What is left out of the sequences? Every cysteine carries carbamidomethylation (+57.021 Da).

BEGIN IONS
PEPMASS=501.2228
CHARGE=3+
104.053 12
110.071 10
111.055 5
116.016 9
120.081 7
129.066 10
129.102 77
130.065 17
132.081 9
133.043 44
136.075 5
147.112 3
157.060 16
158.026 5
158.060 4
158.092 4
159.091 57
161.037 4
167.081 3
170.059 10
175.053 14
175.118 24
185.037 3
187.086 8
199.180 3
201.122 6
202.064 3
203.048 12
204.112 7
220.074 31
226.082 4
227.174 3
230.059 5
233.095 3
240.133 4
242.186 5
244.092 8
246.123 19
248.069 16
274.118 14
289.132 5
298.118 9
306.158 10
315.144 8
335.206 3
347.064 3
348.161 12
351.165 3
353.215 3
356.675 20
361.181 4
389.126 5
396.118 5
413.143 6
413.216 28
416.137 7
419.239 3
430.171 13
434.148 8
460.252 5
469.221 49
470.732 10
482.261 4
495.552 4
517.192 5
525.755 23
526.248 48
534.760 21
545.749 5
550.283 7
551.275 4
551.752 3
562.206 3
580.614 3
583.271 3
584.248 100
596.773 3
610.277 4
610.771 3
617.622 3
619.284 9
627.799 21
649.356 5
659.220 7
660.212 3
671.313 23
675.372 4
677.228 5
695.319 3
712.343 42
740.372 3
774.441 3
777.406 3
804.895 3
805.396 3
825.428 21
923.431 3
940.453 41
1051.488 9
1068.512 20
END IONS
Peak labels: [(175.12, "y(1) +R"), (306.16, "y(2) +M"), (469.22, "y(3) +Y"), (584.25, "y(4) +D"), (712.34, "y(5) +K"), (356.68, "y(5)^2"), (825.43, "y(6) +L"), (413.22, "y(6)^2"), (940.45, "y(7) +D"), (470.73, "y(7)^2"), (1068.51, "y(8) +Q"), (534.76, "y(8)^2"), (627.80, "y(9)^2 +W"), (671.31, "y(10)^2 +S"), (248.07, "b(2) +CS"), (434.15, "b(3) +W"), (562.21, "b(4) +Q"), (677.23, "b(5) +D"), (158.09, "y(1)-NH3"), (289.13, "y(2)-NH3"), (695.32, "y(5)-NH3"), (348.16, "y(5)-NH3^2"), (923.43, "y(7)-NH3"), (1051.49, "y(8)-NH3"), (525.76, "y(8)-H2O^2"), (526.25, "y(8)-NH3^2"), (619.28, "y(9)-NH3^2"), (230.06, "b(2)-H2O"), (416.14, "b(3)-H2O"), (659.22, "b(5)-H2O"), (660.21, "b(5)-NH3"), (133.04, "a(1)"), (220.07, "a(2)"), (495.55, "parent-NH3^3"), (242.19, "internal-LK"), (244.09, "internal-QD"), (246.12, "internal-SW-CO"), (274.12, "internal-SW"), (315.14, "internal-WQ"), (430.17, "internal-WQD"), (104.05, "M immonium"), (136.08, "Y immonium"), (159.09, "W immonium")]
What it could be:
#1 CSWQDLKDYMR (strong, 85%)
#2 CSWQDLKDFM[+15.9949]R (very weak, 15%)
Different peptides fit this precursor.
Elemental formula: C64H96N18O20S2
Calculated monoisotopic mass: 1500.6490 Da
Share of listed intensity explained: 68%
Species: Homo sapiens
Observed mass: 1500.647 Da

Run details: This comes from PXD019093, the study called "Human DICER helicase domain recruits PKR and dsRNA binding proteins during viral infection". Taxonomy: Homo sapiens. Conditions of this sample: material: cell lysate; treatment: Sindbis virus (SINV-GFP) infection; extract: anti-HA immunoprecipitation. Analysis was carried out on Q Exactive.